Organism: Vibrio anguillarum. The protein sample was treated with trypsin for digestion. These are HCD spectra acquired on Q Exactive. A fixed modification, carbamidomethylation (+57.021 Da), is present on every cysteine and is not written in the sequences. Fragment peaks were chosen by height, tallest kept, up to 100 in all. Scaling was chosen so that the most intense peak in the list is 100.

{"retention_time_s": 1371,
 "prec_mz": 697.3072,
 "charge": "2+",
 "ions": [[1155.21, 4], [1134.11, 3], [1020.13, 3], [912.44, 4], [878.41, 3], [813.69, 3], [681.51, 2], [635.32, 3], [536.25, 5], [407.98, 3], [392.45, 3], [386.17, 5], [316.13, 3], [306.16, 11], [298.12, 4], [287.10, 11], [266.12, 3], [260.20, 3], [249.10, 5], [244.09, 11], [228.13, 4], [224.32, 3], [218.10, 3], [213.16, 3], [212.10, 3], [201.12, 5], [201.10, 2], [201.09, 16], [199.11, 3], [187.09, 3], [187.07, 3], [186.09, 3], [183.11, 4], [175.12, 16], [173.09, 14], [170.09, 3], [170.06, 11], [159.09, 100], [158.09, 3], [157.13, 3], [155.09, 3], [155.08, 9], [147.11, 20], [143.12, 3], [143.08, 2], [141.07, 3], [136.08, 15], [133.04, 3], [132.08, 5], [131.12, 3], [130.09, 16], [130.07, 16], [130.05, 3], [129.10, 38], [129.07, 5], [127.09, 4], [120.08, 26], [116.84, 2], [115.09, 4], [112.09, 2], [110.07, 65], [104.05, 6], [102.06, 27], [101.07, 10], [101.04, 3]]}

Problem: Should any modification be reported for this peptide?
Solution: None.

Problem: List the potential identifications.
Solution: AEWENEVTEMR
Confidence: secure, 98%
Other candidates: -

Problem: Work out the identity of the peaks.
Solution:
imm E 102.06
imm M 104.05
imm R-NH3 112.09
y1-NH3 158.09
imm W 159.09
a2 173.09
y1 175.12
b2 201.09
y2 306.16
y4 536.25
y5 635.32
y7 878.41